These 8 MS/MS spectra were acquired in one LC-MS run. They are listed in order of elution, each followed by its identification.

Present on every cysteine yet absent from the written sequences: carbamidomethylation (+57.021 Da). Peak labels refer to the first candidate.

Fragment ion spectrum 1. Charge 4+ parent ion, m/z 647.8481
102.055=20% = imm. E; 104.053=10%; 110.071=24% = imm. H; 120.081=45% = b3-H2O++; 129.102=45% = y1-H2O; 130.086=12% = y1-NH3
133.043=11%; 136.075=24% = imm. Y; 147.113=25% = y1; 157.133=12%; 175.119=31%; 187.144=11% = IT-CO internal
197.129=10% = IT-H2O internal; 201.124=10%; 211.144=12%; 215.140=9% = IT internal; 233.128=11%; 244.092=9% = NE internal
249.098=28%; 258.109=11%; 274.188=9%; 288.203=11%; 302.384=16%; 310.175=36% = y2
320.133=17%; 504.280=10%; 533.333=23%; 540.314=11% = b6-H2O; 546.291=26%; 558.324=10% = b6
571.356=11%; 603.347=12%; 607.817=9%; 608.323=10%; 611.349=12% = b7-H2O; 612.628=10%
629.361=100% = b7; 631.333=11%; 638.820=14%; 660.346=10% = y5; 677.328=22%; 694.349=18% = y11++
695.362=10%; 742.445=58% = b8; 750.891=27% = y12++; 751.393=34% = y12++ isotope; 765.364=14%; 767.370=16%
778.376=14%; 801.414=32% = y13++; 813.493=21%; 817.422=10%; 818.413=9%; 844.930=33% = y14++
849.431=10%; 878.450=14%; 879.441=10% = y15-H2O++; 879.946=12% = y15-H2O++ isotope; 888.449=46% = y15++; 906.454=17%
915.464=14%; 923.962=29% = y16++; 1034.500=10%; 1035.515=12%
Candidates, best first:
  KAGITSALASSTLNNEELKNHVYK, probability 99%
Elemental formula: C112H186N32O38; Matched intensity: 58%; Neutral mass: 2587.363 Da

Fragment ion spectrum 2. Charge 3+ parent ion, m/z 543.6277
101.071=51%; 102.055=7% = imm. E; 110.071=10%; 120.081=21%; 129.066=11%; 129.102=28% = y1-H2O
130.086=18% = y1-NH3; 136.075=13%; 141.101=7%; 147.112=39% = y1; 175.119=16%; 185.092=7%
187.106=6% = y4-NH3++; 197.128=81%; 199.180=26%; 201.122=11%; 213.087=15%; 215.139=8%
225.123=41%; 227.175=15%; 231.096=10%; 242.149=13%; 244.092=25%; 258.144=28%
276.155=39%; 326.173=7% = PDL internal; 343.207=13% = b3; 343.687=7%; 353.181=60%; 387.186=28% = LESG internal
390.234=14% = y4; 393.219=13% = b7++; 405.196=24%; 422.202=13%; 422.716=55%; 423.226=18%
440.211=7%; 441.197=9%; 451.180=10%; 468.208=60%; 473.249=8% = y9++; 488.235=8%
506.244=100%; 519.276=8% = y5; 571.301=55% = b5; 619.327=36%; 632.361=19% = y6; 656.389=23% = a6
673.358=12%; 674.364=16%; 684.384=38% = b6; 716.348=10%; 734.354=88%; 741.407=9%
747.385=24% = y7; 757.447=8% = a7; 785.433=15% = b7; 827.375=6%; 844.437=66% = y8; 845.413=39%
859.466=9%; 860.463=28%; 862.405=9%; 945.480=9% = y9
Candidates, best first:
  SRVPMITPDLESGVK, probability 99%
Elemental formula: C70H121N19O23S; Matched intensity: 29%; Neutral mass: 1627.861 Da

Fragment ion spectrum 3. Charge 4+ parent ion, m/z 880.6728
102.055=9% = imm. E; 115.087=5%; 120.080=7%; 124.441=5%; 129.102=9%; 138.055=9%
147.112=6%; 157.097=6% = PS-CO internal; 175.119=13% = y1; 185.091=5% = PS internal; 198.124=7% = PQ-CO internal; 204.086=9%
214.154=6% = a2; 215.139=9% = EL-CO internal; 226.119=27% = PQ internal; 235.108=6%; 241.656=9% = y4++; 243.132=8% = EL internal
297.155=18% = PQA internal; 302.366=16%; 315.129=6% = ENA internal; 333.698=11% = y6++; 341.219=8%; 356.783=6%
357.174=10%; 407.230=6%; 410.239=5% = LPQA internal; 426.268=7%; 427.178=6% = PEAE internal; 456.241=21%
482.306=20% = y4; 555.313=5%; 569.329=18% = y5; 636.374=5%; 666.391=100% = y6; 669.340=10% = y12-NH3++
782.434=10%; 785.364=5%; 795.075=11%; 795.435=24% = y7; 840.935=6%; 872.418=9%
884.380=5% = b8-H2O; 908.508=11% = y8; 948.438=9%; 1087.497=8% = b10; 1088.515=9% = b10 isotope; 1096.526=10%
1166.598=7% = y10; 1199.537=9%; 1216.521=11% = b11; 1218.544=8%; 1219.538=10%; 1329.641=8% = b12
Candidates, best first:
  QISIDESENAELPQAPEAENSTEELEPSPPLR, probability 90%
Elemental formula: C148H235N39O60; Matched intensity: 62%; Source protein: Isoform 3 of Inositol 1,4,5-trisphosphate-gated calcium channel ITPR1 (Itpr1, P11881-3); Neutral mass: 3518.662 Da

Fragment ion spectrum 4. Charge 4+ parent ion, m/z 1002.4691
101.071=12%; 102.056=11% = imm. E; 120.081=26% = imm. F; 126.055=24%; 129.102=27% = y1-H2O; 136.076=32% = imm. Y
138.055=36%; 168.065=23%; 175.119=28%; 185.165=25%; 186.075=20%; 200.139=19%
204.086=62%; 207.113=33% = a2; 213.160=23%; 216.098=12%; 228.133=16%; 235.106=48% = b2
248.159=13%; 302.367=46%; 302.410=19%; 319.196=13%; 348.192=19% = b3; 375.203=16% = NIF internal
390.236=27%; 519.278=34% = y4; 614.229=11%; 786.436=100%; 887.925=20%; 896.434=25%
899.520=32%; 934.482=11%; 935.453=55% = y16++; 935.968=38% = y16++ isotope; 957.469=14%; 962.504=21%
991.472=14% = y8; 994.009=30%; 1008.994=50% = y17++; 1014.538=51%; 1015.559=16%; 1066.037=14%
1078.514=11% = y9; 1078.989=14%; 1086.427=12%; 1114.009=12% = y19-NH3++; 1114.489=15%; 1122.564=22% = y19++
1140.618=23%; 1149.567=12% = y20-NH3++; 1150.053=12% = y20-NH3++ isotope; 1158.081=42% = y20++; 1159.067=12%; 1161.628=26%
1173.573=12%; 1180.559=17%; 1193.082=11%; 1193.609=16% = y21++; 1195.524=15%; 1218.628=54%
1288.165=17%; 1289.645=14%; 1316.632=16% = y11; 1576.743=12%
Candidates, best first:
  AYITCDSFSSATESTAANIFPVLEDHTSENKTDEKK, probability 90%
Elemental formula: C171H264N44O65S; Matched intensity: 35%; Source protein: Reticulon-4 (Rtn4, Q99P72); Neutral mass: 4005.847 Da

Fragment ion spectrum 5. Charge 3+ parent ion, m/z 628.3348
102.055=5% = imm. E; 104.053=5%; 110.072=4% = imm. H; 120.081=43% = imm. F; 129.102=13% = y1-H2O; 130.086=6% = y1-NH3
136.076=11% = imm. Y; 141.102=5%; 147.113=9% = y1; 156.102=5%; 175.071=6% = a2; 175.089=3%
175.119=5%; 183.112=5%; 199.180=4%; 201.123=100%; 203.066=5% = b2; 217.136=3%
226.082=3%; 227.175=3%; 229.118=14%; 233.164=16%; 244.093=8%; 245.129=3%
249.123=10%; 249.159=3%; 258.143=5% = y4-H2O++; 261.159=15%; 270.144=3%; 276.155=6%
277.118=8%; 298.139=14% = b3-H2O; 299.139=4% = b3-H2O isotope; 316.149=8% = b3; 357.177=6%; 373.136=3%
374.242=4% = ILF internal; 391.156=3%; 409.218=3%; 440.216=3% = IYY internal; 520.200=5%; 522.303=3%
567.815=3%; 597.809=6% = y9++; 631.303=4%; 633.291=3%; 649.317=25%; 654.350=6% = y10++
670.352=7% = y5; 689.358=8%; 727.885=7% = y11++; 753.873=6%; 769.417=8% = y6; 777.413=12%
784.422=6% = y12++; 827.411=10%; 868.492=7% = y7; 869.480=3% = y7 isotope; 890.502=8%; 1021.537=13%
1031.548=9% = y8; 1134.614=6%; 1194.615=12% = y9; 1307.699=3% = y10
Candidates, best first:
  DSILFIYYVVHEEKK, probability 95%
Elemental formula: C90H135N19O25; Matched intensity: 38%; Neutral mass: 1881.983 Da

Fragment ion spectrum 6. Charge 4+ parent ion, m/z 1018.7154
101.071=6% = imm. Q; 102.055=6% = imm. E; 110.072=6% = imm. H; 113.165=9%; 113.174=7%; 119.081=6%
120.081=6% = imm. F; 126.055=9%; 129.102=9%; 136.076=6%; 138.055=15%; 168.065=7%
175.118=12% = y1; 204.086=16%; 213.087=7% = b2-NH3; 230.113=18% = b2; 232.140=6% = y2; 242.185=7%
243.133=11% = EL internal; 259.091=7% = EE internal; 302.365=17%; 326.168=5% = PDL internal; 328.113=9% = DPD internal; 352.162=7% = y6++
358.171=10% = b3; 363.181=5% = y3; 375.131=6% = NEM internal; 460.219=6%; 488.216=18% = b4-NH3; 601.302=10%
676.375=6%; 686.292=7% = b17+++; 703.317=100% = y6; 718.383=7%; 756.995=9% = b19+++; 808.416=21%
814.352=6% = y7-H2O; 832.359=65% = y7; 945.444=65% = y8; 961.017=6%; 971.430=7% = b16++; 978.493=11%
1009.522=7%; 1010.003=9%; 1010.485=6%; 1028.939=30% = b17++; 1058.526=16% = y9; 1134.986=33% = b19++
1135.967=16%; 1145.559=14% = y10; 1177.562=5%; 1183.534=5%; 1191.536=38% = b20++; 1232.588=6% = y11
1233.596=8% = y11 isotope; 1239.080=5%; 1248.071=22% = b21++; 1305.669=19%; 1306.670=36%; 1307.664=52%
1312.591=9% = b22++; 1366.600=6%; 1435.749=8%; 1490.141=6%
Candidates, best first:
  TQQFFDEAELHHQQMADPDLLEESSSLLEPNEMGR, probability 99%
Elemental formula: C173H263N47O63S2; Matched intensity: 62%; Neutral mass: 4070.832 Da

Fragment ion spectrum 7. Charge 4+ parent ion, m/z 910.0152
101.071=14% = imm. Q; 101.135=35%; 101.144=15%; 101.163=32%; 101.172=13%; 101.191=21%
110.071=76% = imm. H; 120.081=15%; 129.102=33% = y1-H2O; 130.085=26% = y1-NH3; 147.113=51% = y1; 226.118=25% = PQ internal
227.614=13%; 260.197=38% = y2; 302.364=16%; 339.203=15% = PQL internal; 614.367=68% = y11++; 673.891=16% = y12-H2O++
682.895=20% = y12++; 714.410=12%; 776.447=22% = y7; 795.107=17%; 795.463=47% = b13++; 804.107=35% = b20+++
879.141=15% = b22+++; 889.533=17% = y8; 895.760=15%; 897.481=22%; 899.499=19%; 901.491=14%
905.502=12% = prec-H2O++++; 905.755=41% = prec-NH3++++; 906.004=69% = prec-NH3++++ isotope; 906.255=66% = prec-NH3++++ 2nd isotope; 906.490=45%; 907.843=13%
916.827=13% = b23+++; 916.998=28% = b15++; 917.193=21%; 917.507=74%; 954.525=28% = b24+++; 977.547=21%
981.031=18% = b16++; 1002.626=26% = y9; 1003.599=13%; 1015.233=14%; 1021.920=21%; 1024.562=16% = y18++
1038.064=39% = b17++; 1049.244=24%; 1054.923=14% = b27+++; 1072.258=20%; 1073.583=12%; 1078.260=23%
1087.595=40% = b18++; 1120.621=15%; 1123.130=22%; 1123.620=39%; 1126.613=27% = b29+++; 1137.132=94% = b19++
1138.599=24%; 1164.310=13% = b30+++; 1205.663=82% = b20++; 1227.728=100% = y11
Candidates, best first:
  NWRPQLLVLVRVDQDQNVVHPQLLSLTSQLK, probability 90%
Elemental formula: C163H270N48O46; Matched intensity: 65%; Neutral mass: 3636.032 Da

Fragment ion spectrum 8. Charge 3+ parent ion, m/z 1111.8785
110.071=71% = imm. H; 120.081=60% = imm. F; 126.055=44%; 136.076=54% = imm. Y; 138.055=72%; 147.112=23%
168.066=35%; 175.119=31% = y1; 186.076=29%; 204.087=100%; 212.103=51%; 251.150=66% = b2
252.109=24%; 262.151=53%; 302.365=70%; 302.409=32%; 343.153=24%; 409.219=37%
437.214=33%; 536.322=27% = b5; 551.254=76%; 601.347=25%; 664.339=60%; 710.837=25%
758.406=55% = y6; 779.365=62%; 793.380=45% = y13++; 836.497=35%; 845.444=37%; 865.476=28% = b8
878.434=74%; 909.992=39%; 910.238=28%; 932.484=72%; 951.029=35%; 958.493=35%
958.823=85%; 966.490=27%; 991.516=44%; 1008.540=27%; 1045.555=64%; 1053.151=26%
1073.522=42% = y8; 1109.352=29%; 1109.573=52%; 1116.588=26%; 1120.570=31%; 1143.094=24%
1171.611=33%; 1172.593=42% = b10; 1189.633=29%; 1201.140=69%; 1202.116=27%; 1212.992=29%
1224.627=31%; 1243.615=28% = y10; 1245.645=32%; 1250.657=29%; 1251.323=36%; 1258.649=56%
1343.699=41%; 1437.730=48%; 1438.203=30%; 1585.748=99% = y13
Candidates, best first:
  LHTALSELCFSINYVPNMAVWEHTFTPR, probability 90%
Elemental formula: C152H225N39O42S2; Matched intensity: 23%; Neutral mass: 3332.614 Da

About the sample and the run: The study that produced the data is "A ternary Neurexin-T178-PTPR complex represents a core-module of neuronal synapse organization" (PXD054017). Species in the dataset: Mus musculus and Rattus norvegicus. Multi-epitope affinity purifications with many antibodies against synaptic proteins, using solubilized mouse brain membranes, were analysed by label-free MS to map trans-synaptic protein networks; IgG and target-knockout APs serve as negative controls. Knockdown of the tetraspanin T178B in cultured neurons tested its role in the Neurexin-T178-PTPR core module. Conditions of this sample: material: brain membrane fraction; treatment: none (input membranes); method: Q Exactive HF-X, HCD top25. Digest: trypsin. For these spectra the fragmentation method was HCD.